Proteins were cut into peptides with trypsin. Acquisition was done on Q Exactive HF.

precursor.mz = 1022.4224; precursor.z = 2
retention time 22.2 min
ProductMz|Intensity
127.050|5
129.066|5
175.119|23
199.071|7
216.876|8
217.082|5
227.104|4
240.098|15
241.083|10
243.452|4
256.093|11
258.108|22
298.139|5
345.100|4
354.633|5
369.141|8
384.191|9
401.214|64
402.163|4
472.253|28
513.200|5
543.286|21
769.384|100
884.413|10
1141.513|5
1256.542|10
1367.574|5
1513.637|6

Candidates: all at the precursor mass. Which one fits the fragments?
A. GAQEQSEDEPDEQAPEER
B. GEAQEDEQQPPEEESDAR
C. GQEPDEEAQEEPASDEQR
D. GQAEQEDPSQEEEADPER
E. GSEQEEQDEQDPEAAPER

E, i.e. GSEQEEQDEQDPEAAPER. The counts of b and y ions that match are 2 for A, 2 for B, 1 for C, 2 for D and 10 for E.

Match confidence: almost certain
Fragment annotation: 127.050 b2-H2O+, 175.119 y1+, 199.071 internal SE-H2O, 217.082 internal SE, 227.104 internal PE, 240.098 internal EQ-H2O, 256.093 b3-H2O+, 258.108 internal EQ, 298.139 internal PEA, 384.191 y3-NH3+, 401.214 y3+, 402.163 b4+, 472.253 y4+, 513.200 b5-H2O+, 543.286 y5+, 769.384 y7+, 884.413 y8+, 1141.513 y10+, 1256.542 y11+, 1367.574 y12-NH3+, 1513.637 y13+